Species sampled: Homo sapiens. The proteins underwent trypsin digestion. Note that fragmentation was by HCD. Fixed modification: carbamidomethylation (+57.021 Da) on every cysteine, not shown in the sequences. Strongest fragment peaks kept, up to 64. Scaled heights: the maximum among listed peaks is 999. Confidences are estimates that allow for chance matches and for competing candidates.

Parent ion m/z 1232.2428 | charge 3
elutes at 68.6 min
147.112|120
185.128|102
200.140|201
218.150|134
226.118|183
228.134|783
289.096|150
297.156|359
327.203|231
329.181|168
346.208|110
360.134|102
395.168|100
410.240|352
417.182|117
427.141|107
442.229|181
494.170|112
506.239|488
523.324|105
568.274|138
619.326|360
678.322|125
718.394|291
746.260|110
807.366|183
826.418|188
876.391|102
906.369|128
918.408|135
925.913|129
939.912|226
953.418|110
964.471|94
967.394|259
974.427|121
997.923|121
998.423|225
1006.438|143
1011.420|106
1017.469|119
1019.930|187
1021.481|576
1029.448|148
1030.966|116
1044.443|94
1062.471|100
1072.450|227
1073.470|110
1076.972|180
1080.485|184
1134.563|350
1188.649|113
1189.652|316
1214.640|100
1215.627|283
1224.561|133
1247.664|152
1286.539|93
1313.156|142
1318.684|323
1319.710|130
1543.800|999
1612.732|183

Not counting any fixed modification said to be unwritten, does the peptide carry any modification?
Yes, the peptide bears carbamylation on the N-terminus.

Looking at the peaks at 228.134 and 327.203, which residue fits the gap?
Delta = 99.069; match: valine (V) (residue mass 99.068).

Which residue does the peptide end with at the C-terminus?
Lysine [K].

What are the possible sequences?
[Carbamyl]-AIVDCGFEHPSEVQHECIPQAILGMDVLCQAK (prob. 99%)

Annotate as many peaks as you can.
y1 (147.112) | int(AI) (185.128) | a2 (200.140) | y2 (218.150) | int(PQ) (226.118) | b2 (228.134) | int(CQ) (289.096) | int(PQA) (297.156) | b3 (327.203) | y3-NH3 (329.181) | y3 (346.208) | int(CQA) (360.134) | int(QHE) (395.168) | int(IPQA) (410.240) | int(LGMD) (417.182) | int(HEC) (427.141) | b4 (442.229) | int(CGFE) (494.170) | y4 (506.239) | int(PQAIL) (523.324) | y5 (619.326) | int(PSEVQH) (678.322) | y6 (718.394) | b16²⁺ (939.912) | y8 (964.471) | b17-NH3²⁺ (1011.420) | b17²⁺ (1019.930) | y9 (1021.481) | b9 (1072.450) | y10 (1134.563) | y11 (1247.664) | y12 (1318.684) | y14 (1543.800)

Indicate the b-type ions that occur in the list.
b2, b3, b4, b9, b16 and b17.

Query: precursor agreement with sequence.
Against the calculated m/z of 1232.2422, the error is +0.5 ppm.

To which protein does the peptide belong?
ATP-dependent RNA helicase DDX39A (DDX39A, O00148), residues 58 to 89; it is shared, with other genes numbering 1.